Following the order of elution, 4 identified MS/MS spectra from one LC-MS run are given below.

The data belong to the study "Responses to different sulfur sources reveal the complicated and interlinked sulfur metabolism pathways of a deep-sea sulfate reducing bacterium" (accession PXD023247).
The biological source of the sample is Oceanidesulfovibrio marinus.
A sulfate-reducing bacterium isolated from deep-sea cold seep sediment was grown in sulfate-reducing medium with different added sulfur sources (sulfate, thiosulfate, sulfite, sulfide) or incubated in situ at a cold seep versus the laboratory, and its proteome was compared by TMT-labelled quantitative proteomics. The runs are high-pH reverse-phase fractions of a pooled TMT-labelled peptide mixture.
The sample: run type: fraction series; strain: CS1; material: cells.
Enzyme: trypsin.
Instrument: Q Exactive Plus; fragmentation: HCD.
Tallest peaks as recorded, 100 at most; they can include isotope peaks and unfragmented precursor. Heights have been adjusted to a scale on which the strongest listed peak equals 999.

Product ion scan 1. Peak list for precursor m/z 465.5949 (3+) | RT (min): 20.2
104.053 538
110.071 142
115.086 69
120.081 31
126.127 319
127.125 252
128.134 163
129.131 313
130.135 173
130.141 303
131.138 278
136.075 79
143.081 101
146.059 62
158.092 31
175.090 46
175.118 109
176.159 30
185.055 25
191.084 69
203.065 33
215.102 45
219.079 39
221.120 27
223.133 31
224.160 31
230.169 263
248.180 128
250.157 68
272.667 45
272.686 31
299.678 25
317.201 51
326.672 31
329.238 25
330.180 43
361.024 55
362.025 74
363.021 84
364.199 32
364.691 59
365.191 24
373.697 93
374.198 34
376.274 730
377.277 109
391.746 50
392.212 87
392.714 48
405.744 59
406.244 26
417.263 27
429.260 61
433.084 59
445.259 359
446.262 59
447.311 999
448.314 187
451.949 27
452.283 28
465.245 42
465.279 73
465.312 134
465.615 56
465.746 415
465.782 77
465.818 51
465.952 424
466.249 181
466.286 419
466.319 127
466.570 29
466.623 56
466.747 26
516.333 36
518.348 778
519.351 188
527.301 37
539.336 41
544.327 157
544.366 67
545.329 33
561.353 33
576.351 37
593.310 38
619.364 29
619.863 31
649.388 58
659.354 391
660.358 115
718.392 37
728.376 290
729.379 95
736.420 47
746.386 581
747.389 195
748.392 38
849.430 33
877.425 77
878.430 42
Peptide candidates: {"[TMT6plex]-SQVDSMAAK[TMT6plex]": "99%"}
Molecular formula: C53[13C]8H105N13[15N]2O19S
Calculated mass: 1393.7641 Da
Precursor error: -0.9 ppm
Peaks accounted for:
  376.27 y1 +K[TMT6plex]
  447.31 y2 +A
  224.16 y2^2
  518.35 y3 +A
  649.39 y4 +M
  736.42 y5 +S
  317.20 b1 +[TMT6plex]-S
  445.26 b2 +Q
  544.33 b3 +V
  659.35 b4 +D
  746.39 b5 +S
  877.43 b6 +M
  527.30 b3-NH3
  728.38 b5-H2O
  417.26 a2
  516.33 a3
  718.39 a5
  849.43 a6
  115.09 internal-AA-CO
  143.08 internal-AA
  185.06 internal-DS-H2O
  191.08 internal-SM-CO
  203.07 internal-DS
  215.10 internal-VD
  219.08 internal-SM
  104.05 imm M
  230.17 tag ion
  126.13 reporter
  127.13 reporter
  128.13 reporter
  129.13 reporter
  130.14 reporter
  130.14 reporter
  131.14 reporter
  377.28 y1 13C
  446.26 b2 13C
  448.31 y2 13C
  519.35 y3 13C
  545.33 b3 13C
  660.36 b4 13C
  729.38 b5-H2O 13C
  747.39 b5 13C
  748.39 b5 13C2
  878.43 b6 13C

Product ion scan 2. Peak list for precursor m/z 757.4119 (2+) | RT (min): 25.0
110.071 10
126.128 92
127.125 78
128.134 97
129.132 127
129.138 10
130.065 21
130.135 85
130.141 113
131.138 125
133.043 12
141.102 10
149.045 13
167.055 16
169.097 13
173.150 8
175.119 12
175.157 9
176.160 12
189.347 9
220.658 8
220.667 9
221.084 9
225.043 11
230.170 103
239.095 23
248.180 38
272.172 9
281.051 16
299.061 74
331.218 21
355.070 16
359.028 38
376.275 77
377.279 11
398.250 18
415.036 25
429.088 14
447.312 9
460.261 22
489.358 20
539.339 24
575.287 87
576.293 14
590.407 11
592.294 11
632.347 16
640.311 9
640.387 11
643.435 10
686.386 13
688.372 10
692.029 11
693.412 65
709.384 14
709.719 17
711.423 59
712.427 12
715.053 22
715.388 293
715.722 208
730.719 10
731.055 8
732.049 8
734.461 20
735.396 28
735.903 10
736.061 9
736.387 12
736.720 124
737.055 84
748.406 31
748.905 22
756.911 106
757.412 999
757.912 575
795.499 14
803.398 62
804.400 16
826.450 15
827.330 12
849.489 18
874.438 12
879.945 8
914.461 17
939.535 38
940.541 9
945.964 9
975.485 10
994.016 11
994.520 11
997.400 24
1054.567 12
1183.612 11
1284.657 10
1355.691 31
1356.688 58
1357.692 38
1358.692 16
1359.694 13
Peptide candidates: {"[TMT6plex]-TEDIDATYK[TMT6plex]": "99%"}
Molecular formula: C61[13C]8H110N12[15N]2O23
Calculated mass: 1512.8077 Da
Precursor error: +1.0 ppm
Peaks accounted for:
  376.28 y1 +K[TMT6plex]
  539.34 y2 +Y
  640.39 y3 +T
  711.42 y4 +A
  826.45 y5 +D
  939.54 y6 +I
  1054.57 y7 +D
  1183.61 y8 +E
  331.22 b1 +[TMT6plex]-T
  460.26 b2 +E
  575.29 b3 +D
  688.37 b4 +I
  803.40 b5 +D
  874.44 b6 +A
  975.49 b7 +T
  693.41 y4-H2O
  748.41 precursor-H2O^2
  757.41 precursor^2
  230.17 tag ion
  126.13 reporter
  127.13 reporter
  128.13 reporter
  129.13 reporter
  129.14 reporter
  130.14 reporter
  130.14 reporter
  131.14 reporter
  377.28 y1 13C
  576.29 b3 13C
  712.43 y4 13C
  748.91 precursor-H2O^2 13C
  757.91 precursor^2 13C
  804.40 b5 13C
  940.54 y6 13C

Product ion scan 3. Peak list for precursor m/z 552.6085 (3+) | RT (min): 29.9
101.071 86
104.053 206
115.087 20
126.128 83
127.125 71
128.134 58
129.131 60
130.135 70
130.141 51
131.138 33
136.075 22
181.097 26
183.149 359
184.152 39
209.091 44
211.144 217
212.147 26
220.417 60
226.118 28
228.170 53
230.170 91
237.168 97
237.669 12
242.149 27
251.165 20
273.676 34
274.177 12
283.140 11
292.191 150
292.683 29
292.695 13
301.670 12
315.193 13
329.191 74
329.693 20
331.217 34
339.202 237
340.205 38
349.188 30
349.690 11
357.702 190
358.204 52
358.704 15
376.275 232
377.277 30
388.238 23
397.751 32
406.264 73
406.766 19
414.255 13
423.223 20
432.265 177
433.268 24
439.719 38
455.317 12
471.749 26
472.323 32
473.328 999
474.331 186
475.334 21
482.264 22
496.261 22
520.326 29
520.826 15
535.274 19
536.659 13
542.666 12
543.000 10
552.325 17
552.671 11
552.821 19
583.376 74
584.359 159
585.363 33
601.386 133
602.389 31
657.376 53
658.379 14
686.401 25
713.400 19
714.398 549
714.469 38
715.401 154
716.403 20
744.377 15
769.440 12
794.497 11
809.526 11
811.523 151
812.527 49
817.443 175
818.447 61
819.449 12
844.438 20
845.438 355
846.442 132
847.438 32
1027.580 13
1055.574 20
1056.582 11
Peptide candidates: {"[TMT6plex]-GTM[Oxidation]YDVDGFHIR": "90%"}
Molecular formula: C70[13C]4H111N18[15N]O22S
Calculated mass: 1654.7976 Da
Precursor error: +3.6 ppm
Peaks accounted for:
  744.38 y6
  388.24 b2 +[TMT6plex]-GT
  535.27 b3 +M[Oxidation]
  104.05 imm M
  136.08 imm Y
  230.17 tag ion
  126.13 reporter
  127.13 reporter
  128.13 reporter
  129.13 reporter
  130.14 reporter
  130.14 reporter
  131.14 reporter

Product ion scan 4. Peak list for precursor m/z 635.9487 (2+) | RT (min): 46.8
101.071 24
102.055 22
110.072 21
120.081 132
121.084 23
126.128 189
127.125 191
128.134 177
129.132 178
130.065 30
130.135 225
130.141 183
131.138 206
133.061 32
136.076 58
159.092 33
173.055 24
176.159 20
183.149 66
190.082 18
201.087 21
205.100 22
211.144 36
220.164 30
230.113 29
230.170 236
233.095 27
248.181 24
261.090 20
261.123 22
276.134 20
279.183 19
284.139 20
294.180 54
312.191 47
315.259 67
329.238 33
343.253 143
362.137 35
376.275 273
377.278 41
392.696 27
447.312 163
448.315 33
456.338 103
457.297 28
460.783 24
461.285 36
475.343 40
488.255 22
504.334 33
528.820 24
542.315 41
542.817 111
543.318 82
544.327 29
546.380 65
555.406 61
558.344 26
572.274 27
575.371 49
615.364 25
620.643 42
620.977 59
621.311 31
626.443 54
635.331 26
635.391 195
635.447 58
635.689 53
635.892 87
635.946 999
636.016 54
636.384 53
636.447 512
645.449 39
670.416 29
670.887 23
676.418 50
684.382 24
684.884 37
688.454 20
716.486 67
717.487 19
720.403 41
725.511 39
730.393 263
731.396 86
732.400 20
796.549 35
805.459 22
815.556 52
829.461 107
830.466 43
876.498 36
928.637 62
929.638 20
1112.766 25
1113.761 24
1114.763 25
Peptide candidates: {"[TMT6plex]-IIVAVAVK[TMT6plex]": "99%"}
Molecular formula: C55[13C]8H113N11[15N]2O13
Calculated mass: 1269.8790 Da
Precursor error: +3.0 ppm
Peaks accounted for:
  376.28 y1 +K[TMT6plex]
  475.34 y2 +V
  546.38 y3 +A
  645.45 y4 +V
  716.49 y5 +A
  815.56 y6 +V
  928.64 y7 +I
  343.25 b1 +[TMT6plex]-I
  456.34 b2 +I
  555.41 b3 +V
  626.44 b4 +A
  725.51 b5 +V
  796.55 b6 +A
  315.26 a1
  635.95 precursor^2
  230.17 tag ion
  126.13 reporter
  127.13 reporter
  128.13 reporter
  129.13 reporter
  130.14 reporter
  130.14 reporter
  131.14 reporter
  377.28 y1 13C
  636.45 precursor^2 13C
  717.49 y5 13C
  929.64 y7 13C